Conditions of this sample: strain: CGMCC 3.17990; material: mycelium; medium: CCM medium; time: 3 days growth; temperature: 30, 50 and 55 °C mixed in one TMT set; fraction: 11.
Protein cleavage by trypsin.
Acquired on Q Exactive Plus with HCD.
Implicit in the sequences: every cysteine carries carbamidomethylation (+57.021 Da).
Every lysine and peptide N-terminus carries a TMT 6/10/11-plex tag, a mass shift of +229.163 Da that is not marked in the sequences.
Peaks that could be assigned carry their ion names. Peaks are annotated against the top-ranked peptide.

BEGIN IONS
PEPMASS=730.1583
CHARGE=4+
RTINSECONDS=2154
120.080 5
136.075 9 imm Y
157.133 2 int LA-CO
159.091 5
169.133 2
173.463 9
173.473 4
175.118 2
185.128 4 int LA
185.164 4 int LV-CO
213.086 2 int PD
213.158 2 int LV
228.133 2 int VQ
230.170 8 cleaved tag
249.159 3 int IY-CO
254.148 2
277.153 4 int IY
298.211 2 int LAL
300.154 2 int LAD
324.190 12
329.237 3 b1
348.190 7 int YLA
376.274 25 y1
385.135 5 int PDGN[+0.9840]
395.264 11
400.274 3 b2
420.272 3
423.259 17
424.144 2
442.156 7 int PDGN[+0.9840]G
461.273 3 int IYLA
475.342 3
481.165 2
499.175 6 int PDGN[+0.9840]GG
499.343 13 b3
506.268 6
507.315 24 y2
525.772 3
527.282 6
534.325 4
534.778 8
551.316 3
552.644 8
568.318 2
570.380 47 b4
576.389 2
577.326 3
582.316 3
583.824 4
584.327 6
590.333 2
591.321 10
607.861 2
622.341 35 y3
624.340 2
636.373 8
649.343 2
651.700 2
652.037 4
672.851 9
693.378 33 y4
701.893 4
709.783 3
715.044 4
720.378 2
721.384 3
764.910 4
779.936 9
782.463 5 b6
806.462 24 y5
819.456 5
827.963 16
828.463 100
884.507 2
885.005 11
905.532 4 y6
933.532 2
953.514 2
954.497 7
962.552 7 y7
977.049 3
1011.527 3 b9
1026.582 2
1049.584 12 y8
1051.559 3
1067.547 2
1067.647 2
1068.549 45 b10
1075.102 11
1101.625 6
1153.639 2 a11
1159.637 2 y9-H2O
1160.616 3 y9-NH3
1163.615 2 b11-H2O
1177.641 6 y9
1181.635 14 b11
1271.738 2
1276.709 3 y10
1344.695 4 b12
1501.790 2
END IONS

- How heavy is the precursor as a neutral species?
  2916.604 Da, the result of (m/z minus 1.00728) times 4.

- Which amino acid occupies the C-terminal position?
  Lysine, i.e. K.

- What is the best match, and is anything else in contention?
  VAVAPDGN[+0.9840]GGIYLALVQSGVLADMK
How sure: 0.95
Alternatives: none

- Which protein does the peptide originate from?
  UDP-N-acetylglucosamine diphosphorylase (CTHT_0058610, G0SCW5, Chaetomium thermophilum), residues 224 to 248.

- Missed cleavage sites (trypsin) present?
  No.

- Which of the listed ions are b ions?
  b1, b2, b3, b4, b6, b9, b10, b11 and b12.

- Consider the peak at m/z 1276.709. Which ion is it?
  What appears at m/z 1276.709 is y10, namely the last 10 residues (VQSGVLADMK), charge 1+.